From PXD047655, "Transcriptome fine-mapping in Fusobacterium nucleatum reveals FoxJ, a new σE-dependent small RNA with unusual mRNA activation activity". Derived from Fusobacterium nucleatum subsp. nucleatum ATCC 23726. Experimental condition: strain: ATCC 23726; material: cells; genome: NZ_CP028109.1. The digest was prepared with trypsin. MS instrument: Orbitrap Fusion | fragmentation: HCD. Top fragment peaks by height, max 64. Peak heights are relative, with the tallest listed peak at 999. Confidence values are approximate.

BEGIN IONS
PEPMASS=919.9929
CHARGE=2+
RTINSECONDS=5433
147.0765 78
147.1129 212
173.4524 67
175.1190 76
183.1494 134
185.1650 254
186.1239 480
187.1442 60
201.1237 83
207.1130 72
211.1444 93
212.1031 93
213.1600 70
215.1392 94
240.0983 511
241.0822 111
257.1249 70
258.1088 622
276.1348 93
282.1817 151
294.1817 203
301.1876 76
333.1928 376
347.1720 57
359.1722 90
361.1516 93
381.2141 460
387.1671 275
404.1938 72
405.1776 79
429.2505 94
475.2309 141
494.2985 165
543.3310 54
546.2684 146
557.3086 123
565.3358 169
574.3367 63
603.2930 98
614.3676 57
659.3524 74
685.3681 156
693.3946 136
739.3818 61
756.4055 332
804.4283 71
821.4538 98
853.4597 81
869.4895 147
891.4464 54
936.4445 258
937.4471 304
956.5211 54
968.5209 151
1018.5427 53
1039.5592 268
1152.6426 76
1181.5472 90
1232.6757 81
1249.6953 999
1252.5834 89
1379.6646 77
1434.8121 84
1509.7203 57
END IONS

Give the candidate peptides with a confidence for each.
EQFGKPIAFQQAISFK
P(correct): 99%

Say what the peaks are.
147.1129 [y1], 183.1494 [int PI-CO], 186.1239 [int GK], 201.1237 [int IS], 211.1444 [int PI], 240.0983 [b2-H2O], 241.0822 [b2-NH3], 257.1249 [int QQ], 258.1088 [b2], 276.1348 [int QF], 282.1817 [int PIA], 294.1817 [y2], 333.1928 [int FGK], 347.1720 [int AFQ], 381.2141 [y3], 387.1671 [b3-H2O], 404.1938 [int FQQ], 405.1776 [b3], 429.2505 [int PIAF], 475.2309 [int AFQQ], 494.2985 [y4], 557.3086 [int PIAFQ], 565.3358 [y5], 685.3681 [int PIAFQQ], 693.3946 [y6], 804.4283 [y7-NH3], 821.4538 [y7], 853.4597 [b8-H2O], 968.5209 [y8], 1018.5427 [b9], 1039.5592 [y9], 1152.6426 [y10], 1232.6757 [y11-NH3], 1249.6953 [y11], 1434.8121 [y13]

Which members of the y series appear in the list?
y1, y2, y3, y4, y5, y6, y7, y8, y9, y10, y11 and y13.

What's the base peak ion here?
What appears at m/z 1249.6953 is y11, namely the last 11 residues (PIAFQQAISFK), charge 1+.

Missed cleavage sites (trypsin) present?
No site was missed.